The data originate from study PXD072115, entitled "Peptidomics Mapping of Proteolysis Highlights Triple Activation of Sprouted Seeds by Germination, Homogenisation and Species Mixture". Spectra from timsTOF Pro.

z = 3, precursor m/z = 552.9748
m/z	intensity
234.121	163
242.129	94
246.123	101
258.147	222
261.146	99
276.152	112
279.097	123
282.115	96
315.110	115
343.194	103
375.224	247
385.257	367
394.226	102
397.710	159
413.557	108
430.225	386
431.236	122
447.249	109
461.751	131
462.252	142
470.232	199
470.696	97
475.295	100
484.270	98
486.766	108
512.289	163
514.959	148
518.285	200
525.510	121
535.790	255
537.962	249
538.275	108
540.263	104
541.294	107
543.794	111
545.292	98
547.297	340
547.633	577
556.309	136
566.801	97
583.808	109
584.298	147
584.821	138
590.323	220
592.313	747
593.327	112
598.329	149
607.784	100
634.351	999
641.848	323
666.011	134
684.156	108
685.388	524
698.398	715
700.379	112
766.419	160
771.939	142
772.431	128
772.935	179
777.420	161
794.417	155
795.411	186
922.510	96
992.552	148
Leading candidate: NFKPRTDLPNVVEK
Reliability: very high
PTMs: none
Precursor mass error: +1.8 ppm
Share of listed intensity explained: 49%
Bonds covered: 8 of 13
Precursor neutral mass: 1655.903 Da
Peptide ends: one end was not made by the enzyme
Fragment ions: {"234.121": "a2+", "258.147": "y2-H2O+", "276.152": "y2+", "343.194": "y6++", "375.224": "y3+", "430.225": "b7++", "470.232": "b4-NH3+", "486.766": "b8++", "514.959": "y13+++", "547.297": "parent-NH3+++", "547.633": "parent-NH3+++ M+1", "583.808": "b10-NH3++", "592.313": "b10++", "634.351": "y11++", "641.848": "b11++", "685.388": "y6+", "698.398": "y12++", "771.939": "y13++"}